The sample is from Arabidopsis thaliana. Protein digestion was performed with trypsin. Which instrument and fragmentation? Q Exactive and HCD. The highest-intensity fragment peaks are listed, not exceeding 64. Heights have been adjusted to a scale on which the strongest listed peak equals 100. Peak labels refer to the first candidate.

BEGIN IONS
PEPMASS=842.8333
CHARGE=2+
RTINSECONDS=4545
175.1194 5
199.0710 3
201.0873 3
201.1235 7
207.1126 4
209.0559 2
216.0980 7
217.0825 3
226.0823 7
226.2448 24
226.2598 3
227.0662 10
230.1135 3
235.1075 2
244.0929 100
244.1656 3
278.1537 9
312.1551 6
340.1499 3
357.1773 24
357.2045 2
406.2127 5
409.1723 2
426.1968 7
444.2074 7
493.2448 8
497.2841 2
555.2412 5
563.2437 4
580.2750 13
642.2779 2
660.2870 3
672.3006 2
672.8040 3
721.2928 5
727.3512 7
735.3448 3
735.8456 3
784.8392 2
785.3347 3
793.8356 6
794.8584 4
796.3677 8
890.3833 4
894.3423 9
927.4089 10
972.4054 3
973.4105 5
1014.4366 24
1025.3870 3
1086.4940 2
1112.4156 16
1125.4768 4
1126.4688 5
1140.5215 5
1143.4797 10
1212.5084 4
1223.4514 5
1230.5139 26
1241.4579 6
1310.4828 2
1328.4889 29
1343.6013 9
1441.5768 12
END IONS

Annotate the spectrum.
  278.1537 y2
  406.2127 y3
  493.2448 y4
  580.2750 y5
  727.3512 y6
  894.3423 y7
  1025.3870 y8
  1112.4156 y9
  1241.4579 y10
  1328.4889 y11
  1441.5768 y12
  721.2928 y12++
  244.0929 b2
  357.1773 b3
  444.2074 b4
  660.2870 b6
  563.2437 y5-NH3
  796.3677 y7-H3PO4
  927.4089 y8-H3PO4
  1014.4366 y9-H3PO4
  1143.4797 y10-H3PO4
  1223.4514 y10-H2O
  1230.5139 y11-H3PO4
  1310.4828 y11-H2O
  1343.6013 y12-H3PO4
  672.3006 y12-H3PO4++
  226.0823 b2-H2O
  227.0662 b2-NH3
  340.1499 b3-NH3
  426.1968 b4-H2O
  555.2412 b5-H2O
  642.2779 b6-H2O
  216.0980 a2
  199.0710 internal SE-H2O
  201.1235 internal LS
  207.1126 internal FS-CO
  217.0825 internal SE
  235.1075 internal FS
  672.8040 y12-H3PO4++ M+1

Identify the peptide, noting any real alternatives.
DQLSESMS[Phospho]FSSQMK
Confidence: 99%

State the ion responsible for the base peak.
The signal at m/z 244.0929 is annotated b2: the first 2 residues (DQ), charge 1+.

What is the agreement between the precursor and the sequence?
Expected m/z 842.8333; deviation -0.1 ppm.

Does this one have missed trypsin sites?
Zero.

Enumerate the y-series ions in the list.
y2, y3, y4, y5, y6, y7, y8, y9, y10, y11 and y12.